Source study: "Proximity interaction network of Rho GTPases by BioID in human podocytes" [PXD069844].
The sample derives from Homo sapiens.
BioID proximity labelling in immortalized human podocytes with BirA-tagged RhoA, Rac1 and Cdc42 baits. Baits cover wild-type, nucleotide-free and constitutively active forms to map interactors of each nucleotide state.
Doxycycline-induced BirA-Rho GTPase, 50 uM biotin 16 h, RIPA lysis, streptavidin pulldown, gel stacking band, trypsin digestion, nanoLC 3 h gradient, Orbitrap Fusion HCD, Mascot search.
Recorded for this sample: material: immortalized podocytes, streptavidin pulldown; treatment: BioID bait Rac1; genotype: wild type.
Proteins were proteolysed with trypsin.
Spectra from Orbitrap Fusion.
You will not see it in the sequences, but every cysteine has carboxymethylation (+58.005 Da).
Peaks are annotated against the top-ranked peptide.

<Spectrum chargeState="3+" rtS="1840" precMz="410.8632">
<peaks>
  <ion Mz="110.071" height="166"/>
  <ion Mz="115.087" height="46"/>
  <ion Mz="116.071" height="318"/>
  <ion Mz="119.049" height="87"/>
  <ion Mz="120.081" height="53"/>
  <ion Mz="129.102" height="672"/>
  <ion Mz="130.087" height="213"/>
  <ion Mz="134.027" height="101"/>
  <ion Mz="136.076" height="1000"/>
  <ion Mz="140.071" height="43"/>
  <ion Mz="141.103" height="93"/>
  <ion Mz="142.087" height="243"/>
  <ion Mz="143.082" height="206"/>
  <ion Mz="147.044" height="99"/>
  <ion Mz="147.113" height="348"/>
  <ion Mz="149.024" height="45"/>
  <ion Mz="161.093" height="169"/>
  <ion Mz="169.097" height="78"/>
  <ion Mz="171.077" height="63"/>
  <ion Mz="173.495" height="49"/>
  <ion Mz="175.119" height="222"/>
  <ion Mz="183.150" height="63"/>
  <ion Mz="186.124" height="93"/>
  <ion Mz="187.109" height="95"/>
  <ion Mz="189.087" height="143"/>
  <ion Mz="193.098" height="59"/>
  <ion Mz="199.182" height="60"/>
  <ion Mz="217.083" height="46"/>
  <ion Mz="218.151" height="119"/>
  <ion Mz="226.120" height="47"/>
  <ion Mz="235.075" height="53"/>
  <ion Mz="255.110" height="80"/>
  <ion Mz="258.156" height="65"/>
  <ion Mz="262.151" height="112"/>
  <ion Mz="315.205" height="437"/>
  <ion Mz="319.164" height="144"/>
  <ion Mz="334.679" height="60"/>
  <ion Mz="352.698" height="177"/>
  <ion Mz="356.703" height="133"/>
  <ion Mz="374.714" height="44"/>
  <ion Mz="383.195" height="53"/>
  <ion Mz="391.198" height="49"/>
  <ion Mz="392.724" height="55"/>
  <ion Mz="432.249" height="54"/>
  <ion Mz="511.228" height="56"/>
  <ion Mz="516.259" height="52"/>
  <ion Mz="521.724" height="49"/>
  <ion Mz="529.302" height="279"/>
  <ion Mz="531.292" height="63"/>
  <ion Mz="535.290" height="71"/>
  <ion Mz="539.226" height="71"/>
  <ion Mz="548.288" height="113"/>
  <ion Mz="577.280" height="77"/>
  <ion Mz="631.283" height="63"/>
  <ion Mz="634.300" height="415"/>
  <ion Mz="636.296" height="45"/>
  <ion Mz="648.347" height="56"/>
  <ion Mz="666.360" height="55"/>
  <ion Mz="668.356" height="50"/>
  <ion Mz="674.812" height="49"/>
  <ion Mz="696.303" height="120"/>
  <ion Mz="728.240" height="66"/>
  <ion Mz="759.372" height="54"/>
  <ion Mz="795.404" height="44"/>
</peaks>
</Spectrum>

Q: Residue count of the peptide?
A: It contains 11 residues.

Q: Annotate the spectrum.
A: 110.071 = Imm-H; 129.102 = y1-H2O; 130.087 = y1-NH3; 136.076 = Imm-Y; 147.113 = y1; 193.098 = a2; 319.164 = y3; 383.195 = int PIGD; 432.249 = y4; 529.302 = y5; 648.347 = y6-H2O; 666.360 = y6; 795.404 = y7

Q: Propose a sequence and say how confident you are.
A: YGSQEHPIGDK 99%

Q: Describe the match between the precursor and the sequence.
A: The deviation from the calculated m/z of 410.8632 is +0.1 ppm.

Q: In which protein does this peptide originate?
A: Ras GTPase-activating protein 3 (RASA3, Q14644), residues 807 to 817.

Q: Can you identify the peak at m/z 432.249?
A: That's y4 at m/z 432.249, in other words the last 4 residues (IGDK), charge 1+.